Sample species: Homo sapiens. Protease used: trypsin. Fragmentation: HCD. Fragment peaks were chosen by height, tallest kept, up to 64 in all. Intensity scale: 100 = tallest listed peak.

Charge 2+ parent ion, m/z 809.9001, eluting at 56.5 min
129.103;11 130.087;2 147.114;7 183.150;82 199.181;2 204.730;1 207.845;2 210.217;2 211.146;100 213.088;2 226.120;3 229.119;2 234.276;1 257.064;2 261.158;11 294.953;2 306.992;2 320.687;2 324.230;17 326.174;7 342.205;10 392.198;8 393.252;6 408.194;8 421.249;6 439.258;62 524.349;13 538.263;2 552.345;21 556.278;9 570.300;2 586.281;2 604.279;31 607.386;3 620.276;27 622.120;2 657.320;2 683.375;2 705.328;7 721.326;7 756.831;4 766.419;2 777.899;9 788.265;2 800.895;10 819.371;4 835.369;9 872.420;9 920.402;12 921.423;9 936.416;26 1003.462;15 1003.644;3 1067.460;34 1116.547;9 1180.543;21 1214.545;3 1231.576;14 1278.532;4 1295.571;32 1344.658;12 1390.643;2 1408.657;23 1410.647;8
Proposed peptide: PLIDLMTNTPDM[Oxidation]NK [99%]
Modifications: oxidation on M12; Molecular formula: C68H115N17O24S2; Precursor mass error: +7.0 ppm; Bonds covered: 11 of 13; From protein: G2 and S phase-expressed protein 1 (GTSE1, Q9NYZ3); Position in protein: 688-701; Order not fixed by the main ion series: P1-L2, P10-D11
Ion assignments:
147.114  y1+
261.158  y2+
408.194  y3+
620.276  y5+
721.326  y6+
835.369  y7+
936.416  y8+
1067.460  y9+
1180.543  y10+
1295.571  y11+
1408.657  y12+
211.146  b2+
324.230  b3+
439.258  b4+
552.345  b5+
129.103  y1-H2O+
130.087  y1-NH3+
556.278  y5-CH4SO+
872.420  y8-CH4SO+
1003.462  y9-CH4SO+
1116.547  y10-CH4SO+
1231.576  y11-CH4SO+
1344.658  y12-CH4SO+
1390.643  y12-H2O+
421.249  b4-H2O+
766.419  b7-H2O+
183.150  a2+
524.349  a5+
777.899  parent-CH4SO++
800.895  parent-H2O++
213.088  int PD
229.119  int ID
342.205  int LID